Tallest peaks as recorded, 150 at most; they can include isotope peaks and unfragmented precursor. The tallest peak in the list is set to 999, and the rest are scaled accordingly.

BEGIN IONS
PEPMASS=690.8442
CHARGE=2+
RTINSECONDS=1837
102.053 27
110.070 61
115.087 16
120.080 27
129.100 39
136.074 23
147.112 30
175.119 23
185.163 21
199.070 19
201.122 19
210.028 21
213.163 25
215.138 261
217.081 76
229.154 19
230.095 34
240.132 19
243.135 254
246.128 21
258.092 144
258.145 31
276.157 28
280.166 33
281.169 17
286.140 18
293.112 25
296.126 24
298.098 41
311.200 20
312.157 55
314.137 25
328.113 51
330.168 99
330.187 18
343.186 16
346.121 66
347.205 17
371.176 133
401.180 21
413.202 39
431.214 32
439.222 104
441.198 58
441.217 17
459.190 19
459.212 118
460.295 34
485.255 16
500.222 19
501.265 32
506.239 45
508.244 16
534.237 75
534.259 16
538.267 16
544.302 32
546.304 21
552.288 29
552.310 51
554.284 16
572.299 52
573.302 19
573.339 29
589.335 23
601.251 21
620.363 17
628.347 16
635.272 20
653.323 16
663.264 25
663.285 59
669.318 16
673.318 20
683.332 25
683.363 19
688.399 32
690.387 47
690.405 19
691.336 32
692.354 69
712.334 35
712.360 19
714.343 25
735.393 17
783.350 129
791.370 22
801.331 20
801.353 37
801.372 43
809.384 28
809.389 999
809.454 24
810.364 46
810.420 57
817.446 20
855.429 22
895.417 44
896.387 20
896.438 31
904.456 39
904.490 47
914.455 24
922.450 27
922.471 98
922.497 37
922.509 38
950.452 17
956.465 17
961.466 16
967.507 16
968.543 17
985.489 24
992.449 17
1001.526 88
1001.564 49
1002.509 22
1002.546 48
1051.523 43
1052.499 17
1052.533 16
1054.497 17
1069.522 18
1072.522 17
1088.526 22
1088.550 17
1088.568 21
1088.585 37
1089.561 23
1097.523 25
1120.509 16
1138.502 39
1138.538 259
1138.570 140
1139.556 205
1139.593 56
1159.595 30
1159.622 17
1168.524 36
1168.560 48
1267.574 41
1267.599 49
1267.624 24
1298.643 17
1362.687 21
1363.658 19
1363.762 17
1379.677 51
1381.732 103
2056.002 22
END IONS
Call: IESEIPC(+57.02)LYEK 99%
Molecular formula: C61H97N13O21S | Calculated mass: 1379.6643 Da | Intensity explained: 30% | Cleavages seen: 10 of 10 | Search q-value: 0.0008 | Precursor neutral mass: 1379.674 Da | Residues whose order the peaks leave open: none
Peak identities:
147.112,y1
276.157,y2
439.222,y3
552.310,y4
712.334,y5
809.384,y6
922.471,y7
1051.523,y8
1138.538,y9
1267.599,y10
243.135,b2
330.168,b3
459.212,b4
572.299,b5
258.145,y2-H2O
791.370,y6-H2O
904.456,y7-H2O
312.157,b3-H2O
441.198,b4-H2O
554.284,b5-H2O
215.138,a2
431.214,a4
544.302,a5
371.176,internal IPC(+57.02)
500.222,internal EIPC(+57.02)
534.237,internal PC(+57.02)LY
663.285,internal PC(+57.02)LYE
136.074,Y immonium
573.302,b5 iso1
1052.533,y8 iso1

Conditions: Source species: Schistosoma haematobium. Conditions of this sample: strain: Egyptian strain. The protein sample was treated with trypsin for digestion. Acquisition instrument: TripleTOF 5600.